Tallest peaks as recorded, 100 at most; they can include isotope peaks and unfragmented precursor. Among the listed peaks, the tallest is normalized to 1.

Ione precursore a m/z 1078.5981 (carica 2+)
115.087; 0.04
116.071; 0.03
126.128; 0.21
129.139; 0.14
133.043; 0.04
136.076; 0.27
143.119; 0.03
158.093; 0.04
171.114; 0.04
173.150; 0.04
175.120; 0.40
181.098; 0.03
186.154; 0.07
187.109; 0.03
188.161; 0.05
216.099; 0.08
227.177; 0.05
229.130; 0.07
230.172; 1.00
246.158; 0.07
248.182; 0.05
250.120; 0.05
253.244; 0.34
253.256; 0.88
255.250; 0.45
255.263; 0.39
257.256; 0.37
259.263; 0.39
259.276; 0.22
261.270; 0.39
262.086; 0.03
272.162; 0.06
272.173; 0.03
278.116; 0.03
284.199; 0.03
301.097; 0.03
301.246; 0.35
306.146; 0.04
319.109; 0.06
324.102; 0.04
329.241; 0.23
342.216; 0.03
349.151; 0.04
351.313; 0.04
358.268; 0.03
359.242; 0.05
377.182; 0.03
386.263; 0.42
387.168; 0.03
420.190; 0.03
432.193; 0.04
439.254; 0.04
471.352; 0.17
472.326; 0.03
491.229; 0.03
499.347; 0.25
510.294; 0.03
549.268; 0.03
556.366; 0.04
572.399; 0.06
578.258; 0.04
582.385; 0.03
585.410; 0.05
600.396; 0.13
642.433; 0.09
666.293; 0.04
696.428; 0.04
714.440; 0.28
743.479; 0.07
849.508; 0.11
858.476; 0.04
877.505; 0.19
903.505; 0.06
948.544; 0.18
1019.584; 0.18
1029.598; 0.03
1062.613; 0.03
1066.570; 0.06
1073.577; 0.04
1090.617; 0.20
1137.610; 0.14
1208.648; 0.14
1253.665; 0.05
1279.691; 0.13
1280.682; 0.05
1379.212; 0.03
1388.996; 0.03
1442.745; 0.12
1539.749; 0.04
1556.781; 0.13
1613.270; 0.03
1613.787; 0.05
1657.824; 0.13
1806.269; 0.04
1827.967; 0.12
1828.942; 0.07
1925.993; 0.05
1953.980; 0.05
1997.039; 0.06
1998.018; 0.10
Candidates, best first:
  [+229.1629]-VGLTNYAAAYC[+57.0215]TGLLLAR: confident, 99%
Modified residues: a TMT 6/10/11-plex tag on the N-terminus and carbamidomethylation on C11; Calculated monoisotopic mass: 2155.1663 Da; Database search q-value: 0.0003; Order taken from the database: none
Identified fragments:
| m/z | ion |
|---|---|
| 126.128 | reporter ion |
| 129.139 | reporter ion |
| 133.043 | C(cam) immonium |
| 136.076 | Y immonium |
| 143.119 | int GL-CO |
| 158.093 | y1-NH3 |
| 171.114 | int GL |
| 175.120 | y1 |
| 216.099 | int TN |
| 227.177 | int LL |
| 229.130 | y2-NH3 |
| 230.172 | cleaved tag |
| 246.158 | y2 |
| 250.120 | int NY-CO |
| 262.086 | int C[+57.0215]T |
| 272.162 | int GLT |
| 278.116 | int NY |
| 284.199 | int GLL |
| 301.097 | int C[+57.0215]TG-H2O |
| 301.246 | a1 |
| 306.146 | int YAA |
| 319.109 | int C[+57.0215]TG |
| 324.102 | int YC[+57.0215] |
| 329.241 | b1 |
| 342.216 | y3-NH3 |
| 349.151 | int NYA |
| 358.268 | a2 |
| 359.242 | y3 |
| 377.182 | int YAAA |
| 386.263 | b2 |
| 420.190 | int NYAA |
| 432.193 | int C[+57.0215]TGL |
| 471.352 | a3 |
| 472.326 | y4 |
| 499.347 | b3 |
| 572.399 | a4 |
| 582.385 | b4-H2O |
| 585.410 | y5 |
| 600.396 | b4 |
| 642.433 | y6 |
| 696.428 | b5-H2O |
| 714.440 | b5 |
| 743.479 | y7 |
| 849.508 | a6 |
| 877.505 | b6 |
| 903.505 | y8 |
| 948.544 | b7 |
| 1019.584 | b8 |
| 1066.570 | y9 |
| 1073.577 | b9-NH3 |
| 1090.617 | b9 |
| 1137.610 | y10 |
| 1208.648 | y11 |
| 1253.665 | b10 |
| 1279.691 | y12 |
| 1442.745 | y13 |
| 1539.749 | y14-NH3 |
| 1556.781 | y14 |
| 1657.824 | y15 |
| 1827.967 | y17 |

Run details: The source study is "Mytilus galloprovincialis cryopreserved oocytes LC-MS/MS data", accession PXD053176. The sample was prepared from Mytilus galloprovincialis. The protein sample was treated with trypsin for digestion. Measured on LTQ Orbitrap Elite.